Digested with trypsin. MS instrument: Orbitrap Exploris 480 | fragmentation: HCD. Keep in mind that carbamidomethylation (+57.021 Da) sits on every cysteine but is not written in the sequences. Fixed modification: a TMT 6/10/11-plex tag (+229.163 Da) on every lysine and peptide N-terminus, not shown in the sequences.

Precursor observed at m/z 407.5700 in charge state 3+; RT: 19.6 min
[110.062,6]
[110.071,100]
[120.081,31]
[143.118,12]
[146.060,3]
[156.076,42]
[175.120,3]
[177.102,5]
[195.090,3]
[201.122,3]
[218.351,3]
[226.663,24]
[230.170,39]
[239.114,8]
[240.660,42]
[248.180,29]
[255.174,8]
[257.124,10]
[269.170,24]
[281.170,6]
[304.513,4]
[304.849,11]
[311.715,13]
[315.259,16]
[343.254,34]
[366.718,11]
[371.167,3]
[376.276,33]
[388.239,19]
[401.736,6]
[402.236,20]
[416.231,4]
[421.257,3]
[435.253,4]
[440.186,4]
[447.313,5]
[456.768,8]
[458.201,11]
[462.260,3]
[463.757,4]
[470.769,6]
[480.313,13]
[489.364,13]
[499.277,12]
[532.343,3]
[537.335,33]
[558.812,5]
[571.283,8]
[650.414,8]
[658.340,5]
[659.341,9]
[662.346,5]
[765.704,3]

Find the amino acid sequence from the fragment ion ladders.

From precursor m/z 407.5700 and charge 3+, the neutral mass comes to 1219.688 Da.

y ions in order from the C-terminus, measured from water plus a proton (19.018):
y1 156.076: +137.058 = H
y2 257.124: +101.048 = T
y3 371.167: +114.043 = N
y4 458.201: +87.034 = S
y5 571.283: +113.082 = L/I
Between the last y ion and the whole peptide (MH+): 649.41 = unidentified residues

b ions: N-terminus first, starting mass one proton (1.007):
b1 343.254: +342.247 = L/I with the terminal +229.16
b2 480.313: +137.059 = H
b3 537.335: +57.022 = G
b4 650.414: +113.079 = L/I

The peptide comes out as IHGILSNTH, calculated mass 1219.688 Da. The mass differences alone cannot distinguish L from I.

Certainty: 0.99
Ions assigned:
m/z 156.076: y1
m/z 257.124: y2
m/z 371.167: y3
m/z 458.201: y4
m/z 571.283: y5
m/z 343.254: b1
m/z 480.313: b2
m/z 240.660: b2 2+
m/z 537.335: b3
m/z 269.170: b3 2+
m/z 650.414: b4
m/z 239.114: y2-H2O
m/z 440.186: y4-H2O
m/z 315.259: a1
m/z 201.122: int(LS)
m/z 421.257: int(HGIL)
m/z 110.071: Imm-H
m/z 230.170: whole tag